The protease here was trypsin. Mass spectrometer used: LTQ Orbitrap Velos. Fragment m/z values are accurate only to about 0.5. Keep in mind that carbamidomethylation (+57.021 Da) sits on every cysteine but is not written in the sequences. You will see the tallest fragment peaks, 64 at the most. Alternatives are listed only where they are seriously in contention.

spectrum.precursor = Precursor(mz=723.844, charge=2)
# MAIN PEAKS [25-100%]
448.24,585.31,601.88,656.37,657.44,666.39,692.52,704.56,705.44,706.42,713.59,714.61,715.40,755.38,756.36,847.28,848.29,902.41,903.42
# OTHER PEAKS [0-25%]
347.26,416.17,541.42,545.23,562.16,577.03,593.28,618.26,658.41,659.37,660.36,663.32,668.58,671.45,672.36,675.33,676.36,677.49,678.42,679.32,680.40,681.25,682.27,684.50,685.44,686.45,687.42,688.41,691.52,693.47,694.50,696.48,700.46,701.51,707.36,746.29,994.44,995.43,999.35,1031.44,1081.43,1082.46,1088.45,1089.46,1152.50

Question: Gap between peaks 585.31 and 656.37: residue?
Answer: They sit 71.06 apart, and that matches alanine (A) (residue mass 71.04).

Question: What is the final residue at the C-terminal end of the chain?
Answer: K, that is, lysine.

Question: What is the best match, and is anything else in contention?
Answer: {"DENGEFVAHTSLK": 0.99}

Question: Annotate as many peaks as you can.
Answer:
714.61 parent-H2O(2+)
656.37 y_6
601.88 y_11(2+)
902.41 y_8
666.39 y_12(2+)
755.38 y_7
903.42 y_8 iso1
448.24 y_4
585.31 y_5
756.36 y_7 iso1
999.35 b_9
1088.45 y_10
545.23 b_5
1031.44 y_9
347.26 y_3
1089.46 y_10 iso1
416.17 b_4

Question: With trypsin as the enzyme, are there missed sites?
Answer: Missed cleavages: none.

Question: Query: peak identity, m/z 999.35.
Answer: For m/z 999.35, the assignment is b_9: the first 9 residues (DENGEFVAH), charge 1+.

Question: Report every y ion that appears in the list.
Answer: y3, y4, y5, y6, y7, y8, y9, y10, y11 and y12.